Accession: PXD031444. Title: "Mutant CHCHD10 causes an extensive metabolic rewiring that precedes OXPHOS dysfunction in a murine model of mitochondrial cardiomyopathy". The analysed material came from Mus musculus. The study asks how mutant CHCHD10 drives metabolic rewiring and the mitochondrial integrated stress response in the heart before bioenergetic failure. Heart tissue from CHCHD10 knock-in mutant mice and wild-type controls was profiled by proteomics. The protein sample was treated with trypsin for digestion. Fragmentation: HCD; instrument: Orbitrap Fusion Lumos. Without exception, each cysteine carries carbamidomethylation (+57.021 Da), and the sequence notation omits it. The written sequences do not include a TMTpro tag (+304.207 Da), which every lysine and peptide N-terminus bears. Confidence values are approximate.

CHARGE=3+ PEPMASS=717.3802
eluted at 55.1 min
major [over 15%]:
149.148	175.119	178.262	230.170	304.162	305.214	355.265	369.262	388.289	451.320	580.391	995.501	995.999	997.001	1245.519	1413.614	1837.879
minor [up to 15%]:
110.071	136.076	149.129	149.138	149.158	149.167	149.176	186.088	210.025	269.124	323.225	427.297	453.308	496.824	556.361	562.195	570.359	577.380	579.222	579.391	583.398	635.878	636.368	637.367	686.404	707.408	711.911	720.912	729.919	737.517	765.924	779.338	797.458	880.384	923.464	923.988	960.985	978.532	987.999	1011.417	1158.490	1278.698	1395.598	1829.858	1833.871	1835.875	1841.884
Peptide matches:
1. KPASFMTSICDER, 0.99
Mods: only the fixed ones
Elemental formula: C80[13C]14H154N20[15N]4O28S2
Theoretical neutral mass: 2149.1157 Da
Mass error: +1.4 ppm
Matched intensity: 47%
Bond coverage: 10 of 12
Protein match: ATP-citrate synthase (Acly, Q91V92)
Residues the ladder does not order: P2-A3, C10-D11
Peak identities:
y2: 304.162
y12: 1413.614
b1++: 369.262
y1: 175.119
tag ion: 305.214
y10: 1245.519
b8-H2O++: 720.912
y8: 1011.417
b11++: 923.988
y7: 880.384
y6: 779.338
b6++: 635.878
b5++: 570.359
b4++: 496.824
y9: 1158.490
b8++: 729.919
b1: 737.517
b3++: 453.308
b7++: 686.404
y4: 579.222
y12-H2O: 1395.598
y4-NH3: 562.195